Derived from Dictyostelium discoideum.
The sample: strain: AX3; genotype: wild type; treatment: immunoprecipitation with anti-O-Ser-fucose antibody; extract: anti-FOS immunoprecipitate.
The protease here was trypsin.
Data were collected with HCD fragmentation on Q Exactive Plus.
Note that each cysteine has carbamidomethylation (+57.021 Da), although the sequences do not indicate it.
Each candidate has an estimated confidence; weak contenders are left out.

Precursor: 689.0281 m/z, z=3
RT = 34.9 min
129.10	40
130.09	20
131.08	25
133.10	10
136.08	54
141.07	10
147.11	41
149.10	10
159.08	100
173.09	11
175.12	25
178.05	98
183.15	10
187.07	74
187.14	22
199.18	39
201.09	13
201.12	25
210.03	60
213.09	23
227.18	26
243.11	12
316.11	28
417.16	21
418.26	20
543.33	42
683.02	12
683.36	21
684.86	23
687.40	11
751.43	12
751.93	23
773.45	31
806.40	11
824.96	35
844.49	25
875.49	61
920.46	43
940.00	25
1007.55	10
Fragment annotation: 147.11 is y1 +K, 418.26 is y4 +ATV, 773.45 is y8, 844.49 is y9 +A, 1007.55 is y10 +Y, 687.40 is y13^2 +RPI, 751.43 is y14^2 +Q, 824.96 is y15^2 +F, 875.49 is y16^2 +T, 940.00 is y17^2 +E, 187.07 is b2 +DA, 316.11 is b3 +E, 417.16 is b4 +T, 129.10 is y1-H2O, 130.09 is y1-NH3, 201.12 is y4-NH3^2, 159.08 is a2, 683.02 is parent-H2O^3, 173.09 is int(AT), 201.09 is int(AE), 243.11 is int(AGN), 136.08 is imm Y, 751.93 is y14^2 isotope
Ranking:
* DAETFQRPIYAGNAIATVK	very strong, 99%
Molecular formula: C92H145N25O29; Cleavages seen: 10 of 18; Protein: Electron transfer flavoprotein subunit alpha, mitochondrial (etfa, Q54FD7); Location: 153-171; Species: Dictyostelium discoideum; Observed mass: 2064.062 Da; Residues whose order the peaks leave open: D1-A2, R7-I9, G12-I15, A16-V18